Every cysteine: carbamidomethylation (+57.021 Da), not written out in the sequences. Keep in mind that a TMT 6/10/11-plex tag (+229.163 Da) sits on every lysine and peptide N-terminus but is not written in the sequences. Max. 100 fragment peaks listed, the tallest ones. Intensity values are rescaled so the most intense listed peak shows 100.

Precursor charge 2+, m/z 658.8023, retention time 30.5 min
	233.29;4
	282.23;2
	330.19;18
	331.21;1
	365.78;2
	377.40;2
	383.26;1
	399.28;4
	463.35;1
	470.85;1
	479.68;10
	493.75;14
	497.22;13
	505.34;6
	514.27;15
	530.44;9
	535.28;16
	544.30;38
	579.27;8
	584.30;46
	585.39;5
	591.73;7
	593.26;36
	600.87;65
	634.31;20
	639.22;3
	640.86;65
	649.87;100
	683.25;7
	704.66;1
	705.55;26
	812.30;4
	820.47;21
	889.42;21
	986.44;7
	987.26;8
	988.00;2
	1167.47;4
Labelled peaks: y2 = 233.29; y3 = 330.19; b1 = 377.40; y4-H3PO4 = 399.28; y4 = 497.22; b2 = 505.34; y5-H3PO4 = 514.27; b8-H3PO4^2 = 544.30; b3 = 634.31; precursor-H2O^2 = 649.87; y6 = 683.25; b4 = 705.55; y7 = 812.30; b5 = 820.47; b6-H3PO4 = 889.42; b7-H3PO4 = 986.44; b6 = 987.26; b8-H2O = 1167.47
Peptide: FQEADS(ph)PTL [99%]
Modified residues: phosphorylation on S6 | Calculated mass: 1315.5900 Da | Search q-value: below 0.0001 | Species: Homo sapiens | Neutral mass: 1315.590 Da | Residues whose order the peaks leave open: T8-L9

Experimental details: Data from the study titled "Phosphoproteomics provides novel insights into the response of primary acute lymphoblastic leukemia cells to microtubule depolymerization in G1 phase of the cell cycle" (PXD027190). Material from Homo sapiens was analysed. Experimental condition: strain: ALL-5 primary acute lymphoblastic leukemia cells; material: cells (G1 phase, elutriated); health: acute lymphoblastic leukemia; medium: Iscove's Modified Dulbecco's Medium with supplements; extract: phosphopeptide enriched (TiO2 and Fe-NTA). Proteolysis was carried out with trypsin. Recorded on Orbitrap Fusion Lumos. Fragment tolerance: 0.5 m/z.